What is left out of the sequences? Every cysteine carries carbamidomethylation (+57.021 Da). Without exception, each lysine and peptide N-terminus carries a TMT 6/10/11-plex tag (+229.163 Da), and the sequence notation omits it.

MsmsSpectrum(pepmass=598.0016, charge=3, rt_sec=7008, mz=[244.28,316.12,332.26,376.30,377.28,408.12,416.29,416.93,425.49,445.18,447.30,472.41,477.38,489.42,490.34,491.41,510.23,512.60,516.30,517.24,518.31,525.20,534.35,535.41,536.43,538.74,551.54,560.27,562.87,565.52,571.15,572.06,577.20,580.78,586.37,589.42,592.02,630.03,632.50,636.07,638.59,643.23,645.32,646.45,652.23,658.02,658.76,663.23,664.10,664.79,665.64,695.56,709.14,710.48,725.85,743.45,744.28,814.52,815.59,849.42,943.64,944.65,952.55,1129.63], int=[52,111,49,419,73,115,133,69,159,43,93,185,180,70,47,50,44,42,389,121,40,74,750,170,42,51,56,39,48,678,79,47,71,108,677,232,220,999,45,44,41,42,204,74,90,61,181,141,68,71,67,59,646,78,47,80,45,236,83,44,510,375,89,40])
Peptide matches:
  LTGELAEWEGTK [0.99]
Formula: C75[13C]8H132N16[15N]2O25
Calculated monoisotopic mass: 1790.9820 Da
Error: +0.5 ppm
Matched intensity: 68%
Backbone bonds with an ion: 7 of 11
Protein: Ubiquitin carboxyl-terminal hydrolase 47 (PAPYR_2406, A0ABQ8UQC4)
Protein positions: 780-791
Organism: Paratrimastix pyriformis
Measured neutral mass: 1790.983 Da
Matched peaks: 376.30: y1, 477.38: y2, 534.35: y3, 332.26: y4^2, 849.42: y5, 425.49: y5^2, 525.20: y7^2, 743.45: b5, 814.52: b6, 408.12: b6^2, 943.64: b7, 472.41: b7^2, 1129.63: b8, 565.52: b8^2, 630.03: b9^2, 658.76: b10^2, 709.14: b11^2, 645.32: y4-18, 416.29: a2, 516.30: y7-18^2 or y3-18, 592.02: precursor-18^3, 377.28: y1 isotope, 535.41: y3 isotope, 744.28: b5 isotope, 815.59: b6 isotope, 944.65: b7 isotope

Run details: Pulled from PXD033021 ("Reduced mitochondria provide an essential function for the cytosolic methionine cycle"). The analysed material came from Paratrimastix pyriformis. Sample details: material: cells; tmt channels: differential centrifugation subcellular fractions (LOPIT). The enzyme used for digestion was trypsin. Instrument = Orbitrap Fusion; fragmentation = CID. Expect fragment mass errors of up to 0.5 m/z.